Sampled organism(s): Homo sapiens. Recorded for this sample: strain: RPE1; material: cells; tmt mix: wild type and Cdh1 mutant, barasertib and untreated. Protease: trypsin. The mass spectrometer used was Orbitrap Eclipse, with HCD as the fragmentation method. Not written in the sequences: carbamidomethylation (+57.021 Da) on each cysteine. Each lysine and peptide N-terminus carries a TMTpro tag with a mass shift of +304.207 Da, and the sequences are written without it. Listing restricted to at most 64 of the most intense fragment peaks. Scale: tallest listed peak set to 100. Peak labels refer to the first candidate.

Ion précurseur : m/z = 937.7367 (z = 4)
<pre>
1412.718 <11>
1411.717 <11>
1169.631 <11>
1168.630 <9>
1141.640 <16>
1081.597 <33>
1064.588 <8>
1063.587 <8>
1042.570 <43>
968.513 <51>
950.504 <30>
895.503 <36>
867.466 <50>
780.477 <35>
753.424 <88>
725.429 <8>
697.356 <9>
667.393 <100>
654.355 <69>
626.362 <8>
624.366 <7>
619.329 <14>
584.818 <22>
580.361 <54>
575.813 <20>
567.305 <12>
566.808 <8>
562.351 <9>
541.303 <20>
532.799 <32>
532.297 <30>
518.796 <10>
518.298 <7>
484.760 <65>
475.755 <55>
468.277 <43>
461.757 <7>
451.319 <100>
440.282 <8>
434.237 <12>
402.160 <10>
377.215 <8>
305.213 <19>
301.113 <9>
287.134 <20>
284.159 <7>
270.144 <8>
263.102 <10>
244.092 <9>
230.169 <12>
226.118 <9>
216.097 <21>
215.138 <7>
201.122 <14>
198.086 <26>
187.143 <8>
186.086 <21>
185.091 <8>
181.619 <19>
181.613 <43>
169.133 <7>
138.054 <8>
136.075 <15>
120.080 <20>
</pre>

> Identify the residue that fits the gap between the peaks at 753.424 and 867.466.
The gap comes to 114.042. The residue that fits is asparagine (N), residue mass 114.043.

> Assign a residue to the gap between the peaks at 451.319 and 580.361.
The step is 129.042; glutamate (E) has residue mass 129.043 and matches it.

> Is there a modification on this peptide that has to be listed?
No.

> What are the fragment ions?
* 451.319 = y1
* 580.361 = y2
* 667.393 = y3
* 780.477 = y4
* 895.503 = y5
* 1042.570 = y6
* 1141.640 = y7
* 468.277 = b1
* 654.355 = b2
* 753.424 = b3
* 867.466 = b4
* 968.513 = b5
* 1081.597 = b6
* 1168.630 = b7
* 562.351 = y2-H2O
* 950.504 = b5-H2O
* 1063.587 = b6-H2O
* 1411.717 = b10-H2O
* 440.282 = a1
* 626.362 = a2
* 725.429 = a3
* 186.086 = int NA
* 187.143 = int TL-CO
* 198.086 = int NT-H2O
* 201.122 = int LS
* 215.138 = int TL
* 216.097 = int NT
* 263.102 = int FD
* 287.134 = int TNA
* 301.113 = int NAD
* 402.160 = int TNAD
* 120.080 = imm. F
* 136.075 = imm. Y
* 305.213 = whole tag
* 1064.588 = b6-H2O iso1
* 1169.631 = b7 iso1
* 1412.718 = b10-H2O iso1

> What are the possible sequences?
YWVNTLSSSSLLTNADYTTGQVFDLSEK
Chance of being right: 99%
Alternatives: none close

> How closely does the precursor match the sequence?
We calculate m/z 937.7367, so the error is 0.0 ppm.

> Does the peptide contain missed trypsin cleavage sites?
The peptide contains none.

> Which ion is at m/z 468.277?
That's b1 at m/z 468.277, in other words the first residue (Y), charge 1+.